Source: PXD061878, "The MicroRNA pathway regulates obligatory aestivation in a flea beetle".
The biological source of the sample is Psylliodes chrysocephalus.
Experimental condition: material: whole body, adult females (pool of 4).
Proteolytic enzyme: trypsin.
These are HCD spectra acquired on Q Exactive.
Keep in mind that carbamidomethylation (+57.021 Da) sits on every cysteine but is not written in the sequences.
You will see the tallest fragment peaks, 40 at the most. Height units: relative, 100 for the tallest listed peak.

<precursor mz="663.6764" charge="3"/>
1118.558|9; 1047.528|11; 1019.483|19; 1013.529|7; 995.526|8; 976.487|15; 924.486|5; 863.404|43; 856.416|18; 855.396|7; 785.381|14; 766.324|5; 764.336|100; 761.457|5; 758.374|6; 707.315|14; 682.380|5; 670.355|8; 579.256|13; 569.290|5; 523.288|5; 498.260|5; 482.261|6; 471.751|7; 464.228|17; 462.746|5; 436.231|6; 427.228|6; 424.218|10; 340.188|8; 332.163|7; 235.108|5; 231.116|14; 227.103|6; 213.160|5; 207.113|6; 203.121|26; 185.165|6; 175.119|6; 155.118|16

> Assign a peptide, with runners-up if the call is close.
VMTLSPELAALVGQDSMAR
Confidence: 99%

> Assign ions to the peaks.
175.119,y1
185.165,internal LV-CO
203.121,a2
213.160,internal LV
227.103,internal PE
231.116,b2
332.163,b3
340.188,internal PEL
464.228,y4
482.261,internal PELAA
579.256,y5
707.315,y6
758.374,b7
764.336,y7
863.404,y8
924.486,b9-H2O
976.487,y9
995.526,b10-H2O
1013.529,b10
1047.528,y10
1118.558,y11
Looks chimeric with: NGPVEGAFTVYADFVNYK [z=3] - y3 424.218, y4 523.288, y5 670.355, y6 785.381, y7 856.416, y8 1019.483